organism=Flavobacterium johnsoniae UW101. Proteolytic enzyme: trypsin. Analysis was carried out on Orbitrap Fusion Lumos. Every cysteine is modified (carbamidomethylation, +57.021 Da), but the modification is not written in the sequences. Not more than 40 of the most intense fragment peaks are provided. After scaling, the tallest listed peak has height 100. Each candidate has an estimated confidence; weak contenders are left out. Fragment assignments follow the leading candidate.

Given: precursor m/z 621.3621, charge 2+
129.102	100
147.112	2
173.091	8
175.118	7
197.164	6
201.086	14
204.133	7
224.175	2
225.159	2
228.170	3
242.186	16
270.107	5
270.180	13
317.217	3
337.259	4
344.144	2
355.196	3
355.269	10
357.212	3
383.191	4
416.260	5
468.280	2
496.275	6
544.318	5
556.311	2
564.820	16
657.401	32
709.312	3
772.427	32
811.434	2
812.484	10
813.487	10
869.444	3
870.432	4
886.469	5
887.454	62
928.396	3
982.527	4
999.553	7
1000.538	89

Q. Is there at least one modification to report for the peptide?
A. Modified: yes (deamidation on N4).

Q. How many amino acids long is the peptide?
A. Residues: 11.

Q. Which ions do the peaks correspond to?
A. 175.118 = y1 +R; 416.260 = y4 +GAL; 544.318 = y5 +Q; 657.401 = y6 +L; 772.427 = y7 +D; 887.454 = y8 +N[+0.9840]; 1000.538 = y9 +L; 564.820 = y10^2 +K; 242.186 = b2 +IK; 355.269 = b3 +L; 869.444 = y8-H2O; 870.432 = y8-NH3; 982.527 = y9-H2O; 556.311 = y10-NH3^2; 224.175 = b2-H2O; 225.159 = b2-NH3; 337.259 = b3-H2O; 344.144 = LN[+0.9840]D internal; 357.212 = KLN[+0.9840] internal

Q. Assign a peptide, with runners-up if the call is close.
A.
* IKLN[+0.9840]DLQGALR (0.99)